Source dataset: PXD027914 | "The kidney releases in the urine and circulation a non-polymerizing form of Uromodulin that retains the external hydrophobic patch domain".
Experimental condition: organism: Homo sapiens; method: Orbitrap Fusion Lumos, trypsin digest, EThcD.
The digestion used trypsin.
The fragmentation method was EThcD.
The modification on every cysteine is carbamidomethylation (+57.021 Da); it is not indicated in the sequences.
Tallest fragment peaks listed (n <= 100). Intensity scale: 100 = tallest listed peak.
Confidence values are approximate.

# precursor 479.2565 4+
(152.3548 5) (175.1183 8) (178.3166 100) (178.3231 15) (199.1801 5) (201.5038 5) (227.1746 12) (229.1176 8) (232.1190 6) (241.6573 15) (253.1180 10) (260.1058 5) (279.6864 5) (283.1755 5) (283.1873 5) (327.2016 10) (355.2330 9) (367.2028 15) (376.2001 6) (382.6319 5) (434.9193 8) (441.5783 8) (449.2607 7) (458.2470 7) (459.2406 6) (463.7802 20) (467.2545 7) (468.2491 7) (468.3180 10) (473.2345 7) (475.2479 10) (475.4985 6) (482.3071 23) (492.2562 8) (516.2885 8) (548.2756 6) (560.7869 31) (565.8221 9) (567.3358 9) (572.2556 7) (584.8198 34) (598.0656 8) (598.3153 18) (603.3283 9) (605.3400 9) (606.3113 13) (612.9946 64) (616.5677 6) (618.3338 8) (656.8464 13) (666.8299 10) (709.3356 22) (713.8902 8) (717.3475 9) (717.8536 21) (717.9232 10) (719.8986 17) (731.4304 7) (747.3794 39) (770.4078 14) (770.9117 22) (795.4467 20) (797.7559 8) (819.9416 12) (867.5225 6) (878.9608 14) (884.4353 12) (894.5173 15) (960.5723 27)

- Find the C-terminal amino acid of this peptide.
  Arginine, written R.

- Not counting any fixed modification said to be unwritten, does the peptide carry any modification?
  Nope.

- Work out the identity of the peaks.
  - 175.1183: y1
- 482.3071: y4
- 241.6573: y4^2
- 567.3358: z5
- 795.4467: z7
- 894.5173: z8
- 516.2885: z9^2
- 584.8198: z10^2
- 656.8464: z12^2
- 770.4078: z14^2
- 819.9416: z15^2
- 260.1058: b2
- 376.2001: c3
- 603.3283: c5
- 747.3794: c7
- 884.4353: c8
- 560.7869: c10^2
- 878.9608: c16^2
- 283.1755: y5-18^2
- 327.2016: int(VNI)
- 770.9117: z14^2 isotope

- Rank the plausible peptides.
  MQVNISGHHVEVTPPLR
Confidence: confident

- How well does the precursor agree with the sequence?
  The calculated value is m/z 479.2558, and the resulting error is +1.4 ppm.